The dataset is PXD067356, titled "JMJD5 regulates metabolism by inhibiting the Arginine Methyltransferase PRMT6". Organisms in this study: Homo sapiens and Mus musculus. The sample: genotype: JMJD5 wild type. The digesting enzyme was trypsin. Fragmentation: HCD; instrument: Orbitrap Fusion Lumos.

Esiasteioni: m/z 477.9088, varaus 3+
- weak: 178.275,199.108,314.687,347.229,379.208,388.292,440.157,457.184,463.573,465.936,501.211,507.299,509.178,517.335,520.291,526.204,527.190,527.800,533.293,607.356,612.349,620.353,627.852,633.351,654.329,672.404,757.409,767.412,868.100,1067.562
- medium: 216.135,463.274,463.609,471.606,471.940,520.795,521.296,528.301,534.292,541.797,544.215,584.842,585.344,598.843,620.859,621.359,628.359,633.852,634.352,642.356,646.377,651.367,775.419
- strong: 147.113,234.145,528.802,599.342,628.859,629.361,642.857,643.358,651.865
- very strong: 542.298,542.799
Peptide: (+43.01)-HFESLEEELKK [40%]
Precursor neutral mass: 1430.705 Da
Peak assignments: 147.11 (y1), 388.29 (y3), 517.34 (y4), 646.38 (y5), 775.42 (y6), 457.18 (b3), 544.22 (b4), 314.69 (y5-H2O²⁺), 757.41 (y6-H2O), 379.21 (y6-H2O²⁺), 526.20 (b4-H2O)